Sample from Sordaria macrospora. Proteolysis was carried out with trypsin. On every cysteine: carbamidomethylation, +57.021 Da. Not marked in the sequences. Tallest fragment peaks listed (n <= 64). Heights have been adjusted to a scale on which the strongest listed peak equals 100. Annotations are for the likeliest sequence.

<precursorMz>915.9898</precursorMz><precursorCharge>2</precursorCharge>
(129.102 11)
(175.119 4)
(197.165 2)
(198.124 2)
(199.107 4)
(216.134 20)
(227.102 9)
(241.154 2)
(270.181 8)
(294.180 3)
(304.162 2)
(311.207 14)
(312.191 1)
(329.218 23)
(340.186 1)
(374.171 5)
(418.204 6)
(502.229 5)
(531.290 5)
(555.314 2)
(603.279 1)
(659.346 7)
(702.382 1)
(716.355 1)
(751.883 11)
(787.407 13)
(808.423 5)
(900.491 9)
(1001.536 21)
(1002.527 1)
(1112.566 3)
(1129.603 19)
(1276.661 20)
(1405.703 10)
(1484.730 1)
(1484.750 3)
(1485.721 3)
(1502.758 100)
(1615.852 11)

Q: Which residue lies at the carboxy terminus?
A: The residue is arginine (R).

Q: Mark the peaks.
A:
m/z 175.119: y1+
m/z 304.162: y2+
m/z 418.204: y3+
m/z 531.290: y4+
m/z 659.346: y5+
m/z 787.407: y6+
m/z 900.491: y7+
m/z 1001.536: y8+
m/z 1129.603: y9+
m/z 1276.661: y10+
m/z 1405.703: y11+
m/z 1502.758: y12+
m/z 751.883: y12++
m/z 1615.852: y13+
m/z 808.423: y13++
m/z 216.134: b2+
m/z 329.218: b3+
m/z 555.314: b5+
m/z 702.382: b6+
m/z 1112.566: y9-NH3+
m/z 1484.750: y12-H2O+
m/z 1485.721: y12-NH3+
m/z 198.124: b2-H2O+
m/z 199.107: b2-NH3+
m/z 311.207: b3-H2O+
m/z 312.191: b3-NH3+
m/z 227.102: int. PE
m/z 340.186: int. LPE
m/z 374.171: int. PEF
m/z 502.229: int. PEFQ
m/z 603.279: int. PEFQT

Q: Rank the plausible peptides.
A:
1. SKLPEFQTLQQLNER | very high

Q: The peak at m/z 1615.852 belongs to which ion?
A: The ion y13+ gives the peak at m/z 1615.852; it corresponds to the last 13 residues (LPEFQTLQQLNER), charge 1+.

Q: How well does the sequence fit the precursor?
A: Using the theoretical m/z of 915.9891, one obtains an error of +0.8 ppm.

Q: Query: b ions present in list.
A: b2, b3, b5 and b6.

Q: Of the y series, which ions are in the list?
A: y1, y2, y3, y4, y5, y6, y7, y8, y9, y10, y11, y12 and y13.